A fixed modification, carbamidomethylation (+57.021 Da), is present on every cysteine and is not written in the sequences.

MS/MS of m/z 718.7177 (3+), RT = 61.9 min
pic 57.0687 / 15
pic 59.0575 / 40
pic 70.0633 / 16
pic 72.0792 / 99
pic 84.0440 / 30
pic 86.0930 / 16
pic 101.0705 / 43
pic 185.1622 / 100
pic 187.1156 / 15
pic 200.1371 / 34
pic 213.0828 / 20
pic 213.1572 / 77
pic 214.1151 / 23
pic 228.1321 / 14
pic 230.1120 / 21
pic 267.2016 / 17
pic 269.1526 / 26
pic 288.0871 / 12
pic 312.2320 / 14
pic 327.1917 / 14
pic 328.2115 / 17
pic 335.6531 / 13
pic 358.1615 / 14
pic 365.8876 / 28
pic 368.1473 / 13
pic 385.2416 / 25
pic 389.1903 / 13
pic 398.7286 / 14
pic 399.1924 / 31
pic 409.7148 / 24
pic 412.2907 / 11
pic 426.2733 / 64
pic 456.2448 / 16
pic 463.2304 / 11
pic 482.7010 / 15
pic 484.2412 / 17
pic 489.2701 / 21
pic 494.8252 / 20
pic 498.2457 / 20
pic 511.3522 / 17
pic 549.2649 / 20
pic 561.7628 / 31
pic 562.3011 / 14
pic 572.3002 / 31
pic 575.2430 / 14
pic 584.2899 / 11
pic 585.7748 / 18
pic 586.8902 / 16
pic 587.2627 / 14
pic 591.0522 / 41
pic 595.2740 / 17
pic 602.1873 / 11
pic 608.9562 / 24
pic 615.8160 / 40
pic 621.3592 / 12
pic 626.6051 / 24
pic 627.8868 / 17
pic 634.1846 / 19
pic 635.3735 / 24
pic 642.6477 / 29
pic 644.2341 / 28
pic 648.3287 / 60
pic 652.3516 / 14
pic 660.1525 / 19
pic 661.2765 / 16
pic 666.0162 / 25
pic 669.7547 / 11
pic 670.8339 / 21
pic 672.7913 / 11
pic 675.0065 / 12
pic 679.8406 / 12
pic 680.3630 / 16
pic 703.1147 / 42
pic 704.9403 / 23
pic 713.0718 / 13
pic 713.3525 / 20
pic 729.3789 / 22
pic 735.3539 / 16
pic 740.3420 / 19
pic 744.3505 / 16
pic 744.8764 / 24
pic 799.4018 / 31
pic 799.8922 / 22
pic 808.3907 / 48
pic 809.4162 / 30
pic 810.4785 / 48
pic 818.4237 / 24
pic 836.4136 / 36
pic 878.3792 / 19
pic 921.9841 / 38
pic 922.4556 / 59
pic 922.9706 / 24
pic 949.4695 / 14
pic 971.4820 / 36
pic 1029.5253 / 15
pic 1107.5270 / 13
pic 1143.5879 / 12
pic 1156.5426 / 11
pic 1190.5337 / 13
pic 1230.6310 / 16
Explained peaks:
* 70.0633 = imm(P)
* 72.0792 = imm(V)
* 84.0440 = imm(E-H2O)
* 101.0705 = imm(Q)
* 185.1622 = a2
* 213.1572 = b2
* 312.2320 = b3
* 409.7148 = y8++
* 426.2733 = b4
* 456.2448 = int. VNIE
* 562.3011 = y5
* 572.3002 = y11++
* 615.8160 = y12++
* 670.8339 = y13-H2O++
* 679.8406 = y13++
* 735.3539 = y14-NH3++
* 799.4018 = y15-H2O++
* 799.8922 = y15-NH3++
* 808.3907 = y15++
* 818.4237 = y8
* 971.4820 = y18++
* 1029.5253 = y10-NH3
* 1143.5879 = y11
* 1230.6310 = y12
Top candidate: VLVNIEQQSPDIAQGVHGHL
Probability correct: 90%
Calculated mass: 2153.1229 Da
Bonds covered: 9 of 19
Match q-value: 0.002
Precursor neutral mass: 2153.131 Da
Cleavage: one end was not made by the enzyme

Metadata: Species of origin: Morus alba. The sample: material: suspension culture cells; extract: total protein, phenol extraction, tryptic digest; time: 72 h. The sample was digested using trypsin. Spectra were recorded on 6550 iFunnel Q-TOF LC/MS using CID fragmentation.